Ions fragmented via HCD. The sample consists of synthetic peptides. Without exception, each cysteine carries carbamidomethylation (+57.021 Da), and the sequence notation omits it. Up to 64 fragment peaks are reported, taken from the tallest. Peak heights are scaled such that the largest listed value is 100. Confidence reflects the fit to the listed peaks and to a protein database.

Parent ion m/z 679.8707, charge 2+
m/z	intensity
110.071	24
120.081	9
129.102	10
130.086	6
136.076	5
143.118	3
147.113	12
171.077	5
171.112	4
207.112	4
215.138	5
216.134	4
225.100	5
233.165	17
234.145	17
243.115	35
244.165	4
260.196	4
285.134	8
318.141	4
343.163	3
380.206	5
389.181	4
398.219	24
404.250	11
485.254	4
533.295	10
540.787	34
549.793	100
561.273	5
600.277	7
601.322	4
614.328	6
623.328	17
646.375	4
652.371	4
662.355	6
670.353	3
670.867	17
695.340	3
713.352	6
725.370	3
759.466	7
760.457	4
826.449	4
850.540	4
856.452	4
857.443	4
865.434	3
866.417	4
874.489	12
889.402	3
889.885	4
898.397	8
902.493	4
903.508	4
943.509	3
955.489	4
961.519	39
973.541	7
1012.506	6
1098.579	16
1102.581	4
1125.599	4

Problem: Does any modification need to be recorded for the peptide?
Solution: None.

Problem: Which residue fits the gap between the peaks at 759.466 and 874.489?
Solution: Measured gap 115.023 versus residue mass 115.027: a match to aspartate (D).

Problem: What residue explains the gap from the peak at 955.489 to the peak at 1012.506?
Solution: Measured gap 57.017 versus residue mass 57.021: a match to glycine (G).

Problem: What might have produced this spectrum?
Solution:
- LFHSDLIEGLSK | very strong, 99%

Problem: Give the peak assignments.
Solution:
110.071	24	H immonium
120.081	9	F immonium
129.102	10	y(1)-H2O
130.086	6	y(1)-NH3
136.076	5	?
143.118	3	internal-GL-CO
147.113	12	y(1)
171.077	5	?
171.112	4	internal-GL
207.112	4	?
215.138	5	?
216.134	4	y(2)-H2O
225.100	5	internal-HS
233.165	17	a(2)
234.145	17	y(2)
243.115	35	?
244.165	4	?
260.196	4	?
285.134	8	internal-FH
318.141	4	?
343.163	3	?
380.206	5	b(3)-H2O
389.181	4	?
398.219	24	b(3)
404.250	11	y(4)
485.254	4	b(4)
533.295	10	y(5)
540.787	34	y(10)-H2O++
549.793	100	y(10)++
561.273	5	?
600.277	7	b(5)
601.322	4	?
614.328	6	y(11)-H2O++
623.328	17	y(11)++
646.375	4	y(6)
652.371	4	?
662.355	6	?
670.353	3	?
670.867	17	precursor-H2O++
695.340	3	?
713.352	6	?
725.370	3	?
759.466	7	y(7)
760.457	4	?
826.449	4	b(7)
850.540	4	?
856.452	4	?
857.443	4	?
865.434	3	?
866.417	4	?
874.489	12	y(8)
889.402	3	?
889.885	4	?
898.397	8	?
902.493	4	?
903.508	4	?
943.509	3	y(9)-H2O
955.489	4	b(8)
961.519	39	y(9)
973.541	7	?
1012.506	6	b(9)
1098.579	16	y(10)
1102.581	4	?
1125.599	4	b(10)

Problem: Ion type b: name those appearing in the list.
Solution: b3, b4, b5, b7, b8, b9 and b10.

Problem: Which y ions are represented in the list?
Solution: y1, y2, y4, y5, y6, y7, y8, y9, y10 and y11.

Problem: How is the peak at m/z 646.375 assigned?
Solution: That peak, m/z 646.375, is y(6): the last 6 residues (IEGLSK), charge 1+.